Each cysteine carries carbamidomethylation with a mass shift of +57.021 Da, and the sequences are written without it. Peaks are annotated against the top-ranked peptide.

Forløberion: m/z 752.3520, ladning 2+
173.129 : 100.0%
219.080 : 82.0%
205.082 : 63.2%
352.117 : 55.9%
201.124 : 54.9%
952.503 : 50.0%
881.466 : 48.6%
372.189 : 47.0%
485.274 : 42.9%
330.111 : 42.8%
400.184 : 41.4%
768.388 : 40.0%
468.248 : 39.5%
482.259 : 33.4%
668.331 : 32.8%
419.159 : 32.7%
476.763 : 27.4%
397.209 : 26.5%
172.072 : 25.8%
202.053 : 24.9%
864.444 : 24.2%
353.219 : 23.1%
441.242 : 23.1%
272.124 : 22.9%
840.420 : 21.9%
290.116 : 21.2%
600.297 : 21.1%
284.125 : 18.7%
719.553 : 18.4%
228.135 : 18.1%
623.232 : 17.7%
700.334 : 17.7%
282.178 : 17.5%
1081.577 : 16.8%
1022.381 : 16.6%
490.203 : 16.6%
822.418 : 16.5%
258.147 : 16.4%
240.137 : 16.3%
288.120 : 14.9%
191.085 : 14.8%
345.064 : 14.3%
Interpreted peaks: 172.072 [int. GN] | 173.129 [a2] | 191.085 [int. AM(ox)-CO] | 201.124 [b2] | 205.082 [y2] | 219.080 [int. AM(ox)] | 228.135 [int. NI] | 240.137 [b3-H2O] | 258.147 [b3] | 272.124 [int. AEA] | 282.178 [int. PAL] | 284.125 [int. DPA] | 288.120 [y3-CH4SO] | 290.116 [int. AM(ox)A] | 352.117 [y3] | 353.219 [int. PALA] | 372.189 [b4] | 397.209 [int. IDPA] | 400.184 [int. GNID] | 419.159 [int. AEAM(ox)] | 468.248 [b5-NH3] | 482.259 [int. PALAE] | 485.274 [b5] | 600.297 [b6] | 623.232 [y6] | 768.388 [b8] | 864.444 [b9-NH3] | 881.466 [b9] | 952.503 [b10]
Best hit: SLGNIDPALAEAM(ox)AD, probability 0.99
Monoisotopic mass: 1502.6923 Da
Intensity explained: 78%
Bonds covered: 10 of 14
Protein match: Uncharacterized protein (RvY_02070-1, A0A1D1UQI0)
Residues: 138-152
Species: Ramazzottius varieornatus
Neutral mass: 1502.689 Da
Stretches of unproven order: S1-L2, P7-A8, E11-A12, A14-D15

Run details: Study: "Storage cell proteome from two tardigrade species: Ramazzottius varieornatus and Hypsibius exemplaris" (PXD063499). Species listed for the study: Ramazzottius varieornatus and Hypsibius exemplaris. Conditions of this sample: material: storage cells; treatment: starved 48 h. Cleavage enzyme: trypsin. Note that the data were acquired on Orbitrap Exploris 480 with HCD fragmentation.